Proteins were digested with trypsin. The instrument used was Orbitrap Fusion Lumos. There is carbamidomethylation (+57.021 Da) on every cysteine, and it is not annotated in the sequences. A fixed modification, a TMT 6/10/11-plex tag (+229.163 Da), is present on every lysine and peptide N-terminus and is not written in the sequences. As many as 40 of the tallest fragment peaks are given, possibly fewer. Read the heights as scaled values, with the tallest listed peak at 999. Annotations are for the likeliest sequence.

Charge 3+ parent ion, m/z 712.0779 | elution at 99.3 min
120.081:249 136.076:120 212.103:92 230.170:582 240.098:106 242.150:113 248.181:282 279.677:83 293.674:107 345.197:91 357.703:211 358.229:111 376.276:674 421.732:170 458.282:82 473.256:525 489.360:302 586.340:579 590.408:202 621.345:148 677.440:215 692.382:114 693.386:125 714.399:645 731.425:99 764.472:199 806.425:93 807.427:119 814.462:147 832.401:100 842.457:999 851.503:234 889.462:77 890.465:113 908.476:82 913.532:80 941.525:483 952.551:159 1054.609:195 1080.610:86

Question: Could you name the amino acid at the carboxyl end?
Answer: The residue is lysine (K).

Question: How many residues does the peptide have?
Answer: The peptide is 15 residues long.

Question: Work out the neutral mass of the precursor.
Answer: It is 2133.212 Da, since (m/z − 1.00728) × 3 gives that value.

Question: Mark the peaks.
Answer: 376.276 y1 | 489.360 y2 | 590.408 y3 | 677.440 y4 | 764.472 y5 | 851.503 y6 | 952.551 y7 | 1080.610 y8 | 358.229 b1 | 473.256 b2 | 586.340 b3 | 714.399 b4 | 842.457 b5 | 941.525 b6 | 1054.609 b7 | 814.462 a5 | 913.532 a6 | 242.150 LQ internal | 230.170 cleaved tag

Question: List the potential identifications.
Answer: QDLQQVLQTSSSTLK (firm)

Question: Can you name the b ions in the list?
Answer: b1, b2, b3, b4, b5, b6 and b7.

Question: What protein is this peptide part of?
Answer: Glypican-5 (Gpc5, Q8CAL5), residues 83 to 97.

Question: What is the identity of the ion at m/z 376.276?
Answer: At m/z 376.276 the ion is y1, which denotes the last residue (K), charge 1+.

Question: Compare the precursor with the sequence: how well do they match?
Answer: The m/z calculates to 712.0755, so the error is +3.4 ppm.